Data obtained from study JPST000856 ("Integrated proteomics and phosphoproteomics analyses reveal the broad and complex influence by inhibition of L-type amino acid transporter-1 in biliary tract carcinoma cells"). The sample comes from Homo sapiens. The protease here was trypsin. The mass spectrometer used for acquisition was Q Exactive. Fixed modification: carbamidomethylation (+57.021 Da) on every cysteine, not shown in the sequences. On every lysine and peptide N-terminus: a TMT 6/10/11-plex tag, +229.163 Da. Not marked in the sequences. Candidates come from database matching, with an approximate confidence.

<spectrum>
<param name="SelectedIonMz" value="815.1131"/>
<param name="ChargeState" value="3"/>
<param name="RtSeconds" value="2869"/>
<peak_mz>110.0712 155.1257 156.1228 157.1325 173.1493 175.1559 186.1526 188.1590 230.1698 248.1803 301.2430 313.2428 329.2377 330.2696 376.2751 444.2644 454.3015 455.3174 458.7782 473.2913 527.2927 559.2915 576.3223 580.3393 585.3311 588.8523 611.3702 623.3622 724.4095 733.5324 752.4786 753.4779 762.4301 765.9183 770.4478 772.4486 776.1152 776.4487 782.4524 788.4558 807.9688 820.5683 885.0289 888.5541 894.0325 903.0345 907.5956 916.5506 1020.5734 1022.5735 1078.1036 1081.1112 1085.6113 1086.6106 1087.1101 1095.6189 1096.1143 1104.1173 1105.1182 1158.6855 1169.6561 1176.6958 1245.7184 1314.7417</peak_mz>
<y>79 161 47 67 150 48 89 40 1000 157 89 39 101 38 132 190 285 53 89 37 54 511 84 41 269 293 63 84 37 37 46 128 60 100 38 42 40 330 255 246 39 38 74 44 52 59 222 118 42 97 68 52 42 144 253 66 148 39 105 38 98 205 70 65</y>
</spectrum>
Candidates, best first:
1) VDDKPSS[Phospho]PGDSSKK | firm
Mods: phosphorylation on S7
Formula: C91[13C]16H180N21[15N]4O36P
Calculated mass: 2442.3179 Da
Matched intensity: 56%
Backbone bonds with an ion: 9 of 13
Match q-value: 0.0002
Protein: Chromobox protein homolog 8 (CBX8, Q9HC52)
Taxon: Homo sapiens
Neutral mass: 2442.317 Da
Order not fixed by the main ion series: P5-S7, P8-D10
Identified fragments:
230.1698 tag ion
301.2430 a1
329.2377 b1
376.2751 y1
444.2644 b2
454.3015 y4²⁺
455.3174 internal KP
458.7782 b4²⁺
473.2913 internal DK
559.2915 b3
580.3393 y7-NH3²⁺
585.3311 b7-H3PO4²⁺
588.8523 y7²⁺
623.3622 y8-H3PO4²⁺
733.5324 y2
782.4524 precursor-H3PO4³⁺
820.5683 y3
888.5541 a4
894.0325 y11-H3PO4²⁺
907.5956 y4
916.5506 b4
1158.6855 y7-H2O
1169.6561 b7-H3PO4
1176.6958 y7
1245.7184 y8-H3PO4